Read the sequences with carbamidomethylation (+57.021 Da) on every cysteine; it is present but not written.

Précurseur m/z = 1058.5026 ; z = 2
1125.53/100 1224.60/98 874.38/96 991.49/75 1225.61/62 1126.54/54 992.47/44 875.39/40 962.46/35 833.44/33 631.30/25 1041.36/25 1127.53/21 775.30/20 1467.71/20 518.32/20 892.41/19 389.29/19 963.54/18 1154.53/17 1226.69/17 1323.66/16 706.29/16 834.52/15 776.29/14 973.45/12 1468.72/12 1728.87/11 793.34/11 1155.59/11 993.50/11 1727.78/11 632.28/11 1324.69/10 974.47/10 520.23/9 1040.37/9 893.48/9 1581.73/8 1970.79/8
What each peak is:
389.29: y3
518.32: y4
833.44: y7
962.46: y8
1125.53: y9
1224.60: y10
1323.66: y11
1467.71: y13
520.23: b4
706.29: b6
793.34: b7
892.41: b8
991.49: b9
1154.53: b10
1727.78: b15
775.30: b7-H2O
874.38: b8-H2O
973.45: b9-H2O
1581.73: b14-NH3
631.30: b5-H2O or y5
834.52: y7 isotope
875.39: b8-H2O isotope
893.48: b8 isotope
963.54: y8 isotope
992.47: b9 isotope
1126.54: y9 isotope
1155.59: b10 isotope
1225.61: y10 isotope
1324.69: y11 isotope
1468.72: y13 isotope
1728.87: b15 isotope
Best match: [Formyl]-IYNTEGSVVYEDSLELEK (0.55); or IYNT[Formyl]EGSVVYEDSLELEK (0.25); or none of these (0.20)

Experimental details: The sample was prepared from Saccharomyces cerevisiae. The sample: material: Snf2-GFP affinity purification; extract: GFP nanobody pull-down, in-gel trypsin digest. Proteolytic enzyme: trypsin. The mass spectrometer was Orbitrap Fusion. Fragment tolerance: 0.5 m/z.